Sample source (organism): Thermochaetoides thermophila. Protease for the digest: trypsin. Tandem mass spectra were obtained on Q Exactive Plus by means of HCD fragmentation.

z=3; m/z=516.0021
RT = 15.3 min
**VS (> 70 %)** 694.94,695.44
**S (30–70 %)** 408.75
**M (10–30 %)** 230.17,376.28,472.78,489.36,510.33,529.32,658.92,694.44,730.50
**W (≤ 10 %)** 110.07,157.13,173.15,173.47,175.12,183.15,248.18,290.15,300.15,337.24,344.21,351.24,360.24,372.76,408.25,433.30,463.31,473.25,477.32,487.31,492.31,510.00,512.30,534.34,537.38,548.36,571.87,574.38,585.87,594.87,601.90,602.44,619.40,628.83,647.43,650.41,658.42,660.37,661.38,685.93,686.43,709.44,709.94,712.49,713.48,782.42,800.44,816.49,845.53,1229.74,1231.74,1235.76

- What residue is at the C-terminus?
  Lysine [K].

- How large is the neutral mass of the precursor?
  Subtract 1.00728 from the m/z and multiply the result by 3: 1544.984 Da.

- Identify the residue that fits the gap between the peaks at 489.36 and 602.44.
  Taking the difference yields 113.08, in agreement with leucine or isoleucine (L/I), residue mass 113.08.

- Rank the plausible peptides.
  [TMT6plex]-NK[TMT6plex]DQLLK[TMT6plex]
Assignment confidence: 99%

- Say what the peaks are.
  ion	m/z
tag ion	230.17
b1+	344.21
b2++	351.24
y1+	376.28
b3++	408.75
b4++	472.78
y2+	489.36
precursor-H2O+++	510.00
precursor-NH3+++	510.33
b5++	529.32
b6++	585.87
y6++	601.90
y3+	602.44
y4-H2O+	712.49
y4-NH3+	713.48
y4+	730.50
b3+	816.49
y5+	845.53

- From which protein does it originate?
  Myosin-1 (CTHT_0058670, G0SCX1, Chaetomium thermophilum), residues 542 to 548.

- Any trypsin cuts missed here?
  The count is 1, after K2.

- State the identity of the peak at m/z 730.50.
  The m/z 730.50 peak is y4+, meaning the last 4 residues (QLLK), charge 1+.